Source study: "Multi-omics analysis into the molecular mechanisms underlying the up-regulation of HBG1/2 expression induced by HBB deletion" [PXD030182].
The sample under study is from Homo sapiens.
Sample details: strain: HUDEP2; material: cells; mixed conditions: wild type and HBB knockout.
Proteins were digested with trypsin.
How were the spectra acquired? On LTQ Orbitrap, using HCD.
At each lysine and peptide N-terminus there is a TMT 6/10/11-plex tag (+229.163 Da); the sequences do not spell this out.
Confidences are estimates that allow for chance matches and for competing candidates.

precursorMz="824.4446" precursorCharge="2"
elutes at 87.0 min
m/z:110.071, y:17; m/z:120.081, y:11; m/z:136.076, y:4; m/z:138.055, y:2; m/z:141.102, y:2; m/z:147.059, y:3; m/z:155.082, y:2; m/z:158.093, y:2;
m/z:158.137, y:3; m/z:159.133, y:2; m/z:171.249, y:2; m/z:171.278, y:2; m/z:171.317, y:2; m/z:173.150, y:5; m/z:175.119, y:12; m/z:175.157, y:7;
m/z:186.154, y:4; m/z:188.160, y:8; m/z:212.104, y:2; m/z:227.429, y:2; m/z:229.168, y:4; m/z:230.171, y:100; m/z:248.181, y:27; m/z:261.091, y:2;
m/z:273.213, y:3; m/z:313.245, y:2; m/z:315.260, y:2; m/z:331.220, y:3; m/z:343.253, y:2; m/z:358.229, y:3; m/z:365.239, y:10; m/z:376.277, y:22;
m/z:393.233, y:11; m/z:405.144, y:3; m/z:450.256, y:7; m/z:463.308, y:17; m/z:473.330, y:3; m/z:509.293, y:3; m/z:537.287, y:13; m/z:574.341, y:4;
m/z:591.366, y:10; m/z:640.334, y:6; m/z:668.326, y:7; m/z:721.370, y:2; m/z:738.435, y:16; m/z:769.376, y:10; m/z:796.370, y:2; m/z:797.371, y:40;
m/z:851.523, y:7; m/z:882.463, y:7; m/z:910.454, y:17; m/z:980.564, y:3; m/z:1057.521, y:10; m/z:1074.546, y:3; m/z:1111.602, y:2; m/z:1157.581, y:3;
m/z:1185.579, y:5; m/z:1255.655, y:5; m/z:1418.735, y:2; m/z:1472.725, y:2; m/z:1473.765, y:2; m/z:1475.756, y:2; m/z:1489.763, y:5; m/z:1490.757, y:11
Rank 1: YGSMEIFQSK (secure, 99%)
Monoisotopic mass: 1646.8744 Da; Precursor mass error: +0.2 ppm; Explained intensity: 69%; Bond coverage: 9 of 9; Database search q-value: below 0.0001; Source protein: CWF19-like protein 2 (CWF19L2, Q2TBE0); Protein positions: 259-268; Organism: Homo sapiens
Peak assignments: F immonium at 120.08; Y immonium at 136.08; tag ion at 230.17; internal ME at 261.09; a(1) at 365.24; y(1) at 376.28; b(1) at 393.23; internal GSME at 405.14; b(2) at 450.26; y(2) at 463.31; a(3) at 509.29; b(3) at 537.29; y(3)-17 at 574.34; y(3) at 591.37; a(4) at 640.33; b(4) at 668.33; y(4) at 738.44; a(5) at 769.38; b(5) at 797.37; y(5) at 851.52; a(6) at 882.46; b(6) at 910.45; y(6) at 980.56; b(7) at 1057.52; y(7) at 1111.60; a(8) at 1157.58; b(8) at 1185.58; y(9) at 1255.66